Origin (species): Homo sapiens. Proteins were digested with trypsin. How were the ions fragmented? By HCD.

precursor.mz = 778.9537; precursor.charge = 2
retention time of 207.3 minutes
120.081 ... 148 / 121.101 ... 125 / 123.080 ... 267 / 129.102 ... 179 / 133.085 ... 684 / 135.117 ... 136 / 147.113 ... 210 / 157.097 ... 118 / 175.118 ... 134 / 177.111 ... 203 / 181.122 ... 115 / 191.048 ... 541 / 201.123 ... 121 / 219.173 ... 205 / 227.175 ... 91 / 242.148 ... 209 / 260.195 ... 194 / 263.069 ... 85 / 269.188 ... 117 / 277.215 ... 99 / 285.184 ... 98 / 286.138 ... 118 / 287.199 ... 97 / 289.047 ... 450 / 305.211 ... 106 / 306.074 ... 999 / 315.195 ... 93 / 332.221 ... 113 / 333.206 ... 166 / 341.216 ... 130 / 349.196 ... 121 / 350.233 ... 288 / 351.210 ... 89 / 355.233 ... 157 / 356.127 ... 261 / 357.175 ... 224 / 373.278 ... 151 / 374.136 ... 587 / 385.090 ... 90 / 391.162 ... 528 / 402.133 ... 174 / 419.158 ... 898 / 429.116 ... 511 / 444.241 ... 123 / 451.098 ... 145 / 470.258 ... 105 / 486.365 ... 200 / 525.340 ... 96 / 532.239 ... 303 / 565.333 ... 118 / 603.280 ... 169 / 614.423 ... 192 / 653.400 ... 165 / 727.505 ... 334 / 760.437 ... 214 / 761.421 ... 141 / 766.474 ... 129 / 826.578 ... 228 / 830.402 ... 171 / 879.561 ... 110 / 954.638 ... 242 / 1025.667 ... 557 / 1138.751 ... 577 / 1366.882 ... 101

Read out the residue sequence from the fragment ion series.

Charge 2+ and m/z 778.9537 put the neutral mass of the precursor at 1555.893 Da.

In the y series, reading runs from the C-terminus and begins at water plus a proton (19.018):
y1 147.113: +128.095 = K
y2 260.195: +113.082 = L/I
y3 373.278: +113.083 = L/I
y4 486.365: +113.087 = L/I
y5 614.423: +128.058 = Q
y6 727.505: +113.082 = L/I
y7 826.578: +99.073 = V
y8 954.638: +128.060 = Q
y9 1025.667: +71.029 = A
y10 1138.751: +113.084 = L/I
y12 1366.882: +228.131 = maybe D + L/I, or E + V; order not shown
Step from the last y ion to MH+: 190.02 = M(+15.99) with the terminal +43.01

The b ions, taken from the N-terminus, build up from a proton (1.007):
b1 191.048: +190.041 = M(+15.99) with the terminal +43.01
b2 306.074: +115.026 = D
b3 419.158: +113.084 = L/I
b4 532.239: +113.081 = L/I
b5 603.280: +71.041 = A
b7 830.402: +227.122 = maybe A + R, or L/I + N, or Q + V; order not shown

Peptide: [+43.0058]-M[+15.9949]DILAQVLQILLK | calculated mass: 1555.901 Da. Caveat: nothing in these steps tells L from I.

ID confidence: confident
Fragment matches: {"y1 +K": 147.113, "y2 +L": 260.195, "y3 +L": 373.278, "y4 +I": 486.365, "y5 +Q": 614.423, "y6 +L": 727.505, "y7 +V": 826.578, "y8 +Q": 954.638, "y9 +A": 1025.667, "y10 +L": 1138.751, "y12 +DI": 1366.882, "b1 +[+43.0058]-M[+15.9949]": 191.048, "b2 +D": 306.074, "b3 +I": 419.158, "b4 +L": 532.239, "b5 +A": 603.280, "b7 +QV": 830.402, "y1-H2O": 129.102, "a3": 391.162, "int. IL": 227.175, "int. LQ": 242.148, "int. QVL": 341.216, "int. LQI": 355.233}